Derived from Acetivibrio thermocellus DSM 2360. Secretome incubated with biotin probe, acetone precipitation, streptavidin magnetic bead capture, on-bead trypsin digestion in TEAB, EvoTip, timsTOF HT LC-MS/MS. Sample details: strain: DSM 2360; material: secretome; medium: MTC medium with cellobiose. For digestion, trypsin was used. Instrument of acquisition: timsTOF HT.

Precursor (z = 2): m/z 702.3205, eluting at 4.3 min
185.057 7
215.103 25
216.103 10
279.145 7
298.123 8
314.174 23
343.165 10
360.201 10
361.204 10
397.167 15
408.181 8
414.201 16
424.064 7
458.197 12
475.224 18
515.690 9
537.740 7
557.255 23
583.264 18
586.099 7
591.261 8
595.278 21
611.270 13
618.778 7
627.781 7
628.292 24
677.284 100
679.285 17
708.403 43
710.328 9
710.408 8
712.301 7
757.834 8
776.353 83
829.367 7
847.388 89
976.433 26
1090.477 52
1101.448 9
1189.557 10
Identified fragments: 360.201 y3; 475.224 y4; 677.284 y6; 776.353 y7; 847.388 y8; 976.433 y9; 1090.477 y10; 1189.557 y11; 595.278 y11 2+; 215.103 b2; 314.174 b3; 557.255 b5; 628.292 b6; 458.197 y4-NH3; 829.367 y8-H2O; 611.270 b6-NH3; 710.328 b7-NH3; 414.201 internal-VNEA
ID: DVVNEAVSDDANR
Match confidence: very high, 99%
Theoretical neutral mass: 1402.6325 Da
Matched intensity: 70%
Bonds covered: 8 of 12
From protein: Beta-xylanase (Cthe_0912, A3DDW7)
Location: 333-345
Taxon: Acetivibrio thermocellus